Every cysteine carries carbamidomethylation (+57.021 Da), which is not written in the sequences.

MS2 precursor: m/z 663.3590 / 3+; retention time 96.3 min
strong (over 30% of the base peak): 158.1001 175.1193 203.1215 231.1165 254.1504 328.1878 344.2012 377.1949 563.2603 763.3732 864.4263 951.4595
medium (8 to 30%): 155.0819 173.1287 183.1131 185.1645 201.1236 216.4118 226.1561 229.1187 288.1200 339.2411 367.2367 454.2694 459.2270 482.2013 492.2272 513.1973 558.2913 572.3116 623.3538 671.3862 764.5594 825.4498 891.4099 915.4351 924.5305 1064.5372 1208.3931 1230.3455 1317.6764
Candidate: MVLVDLPGVISTVTADMAR
Confidence: 99%
Runners-up: none found
Molecular formula: C86H150N22O27S2 | Precursor error: +3.5 ppm | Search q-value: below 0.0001
Fragment matches: 155.08 [internal-PG]; 173.13 [internal-IS-CO]; 175.12 [y1]; 183.11 [internal-IS-H2O]; 201.12 [internal-IS]; 203.12 [a2]; 229.12 [internal-DL]; 231.12 [b2]; 254.15 [internal-PGV]; 288.12 [internal-TAD]; 328.19 [internal-LVD]; 344.20 [b3]; 367.24 [internal-LPGV]; 377.19 [y3]; 454.27 [internal-PGVIS]; 492.23 [y4]; 558.29 [b5]; 563.26 [y5]; 671.39 [b6]; 763.37 [y7]; 825.45 [b8]; 864.43 [y8]; 924.53 [b9]; 951.46 [y9]; 1064.54 [y10]; 1317.68 [y13]

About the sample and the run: enzyme=trypsin. Tandem mass spectra were obtained by HCD.